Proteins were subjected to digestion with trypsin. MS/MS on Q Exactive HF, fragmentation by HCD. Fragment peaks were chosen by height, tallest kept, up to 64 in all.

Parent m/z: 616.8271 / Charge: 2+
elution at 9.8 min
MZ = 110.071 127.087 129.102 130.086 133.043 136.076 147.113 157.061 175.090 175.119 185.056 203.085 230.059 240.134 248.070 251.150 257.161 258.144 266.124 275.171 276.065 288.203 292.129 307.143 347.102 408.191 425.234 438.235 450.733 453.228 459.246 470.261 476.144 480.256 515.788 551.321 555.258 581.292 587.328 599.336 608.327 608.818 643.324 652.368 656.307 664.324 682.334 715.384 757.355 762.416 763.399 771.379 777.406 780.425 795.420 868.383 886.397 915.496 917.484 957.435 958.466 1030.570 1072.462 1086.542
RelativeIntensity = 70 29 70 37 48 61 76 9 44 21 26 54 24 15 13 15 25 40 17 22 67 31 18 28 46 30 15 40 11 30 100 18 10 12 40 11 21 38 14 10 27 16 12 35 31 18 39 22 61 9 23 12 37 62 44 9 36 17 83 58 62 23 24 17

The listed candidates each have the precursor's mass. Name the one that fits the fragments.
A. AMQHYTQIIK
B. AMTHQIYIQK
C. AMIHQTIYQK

Answer: C
Matched b and y ions stand at 5 for A, 9 for B and 16 for C.

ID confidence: near certain
Explained peaks: y7(2+) at 459.246 | y7 at 917.484 | y1 at 147.113 | immonium H at 110.071 | y1-18 at 129.102 | y6 at 780.425 | immonium Y at 136.076 | b2 at 203.085 | a2 at 175.090 | b7 at 795.420 | y2-17 at 258.144 | y8(2+) at 515.788 | y3 at 438.235 | b6 at 682.334 | b5 at 581.292 | y1-17 at 130.086 | b7-18 at 777.406 | y5 at 652.368 | b4 at 453.228 | y2-18 at 257.161 | y6-17 at 763.399 | y8 at 1030.570 | y2 at 275.171 | internal YQ at 292.129 | b6-18 at 664.324 | internal HQ at 266.124 | b9 at 1086.542 | a4 at 425.234 | internal IH at 251.150 | internal IHQT at 480.256 | y4 at 551.321 | y7-17(2+) at 450.733 | y6-18 at 762.416
Another precursor seems to contribute: C(cam)DAETTFTC(cam)K/2 at m/z 616.75, with b2 at 276.065 | y2 at 307.143 | b3 at 347.102 | y3 at 408.191 | b4 at 476.144 | y4 at 555.258 | y5 at 656.307 | y6 at 757.355 | y7 at 886.397 | y8 at 957.435 | y9 at 1072.462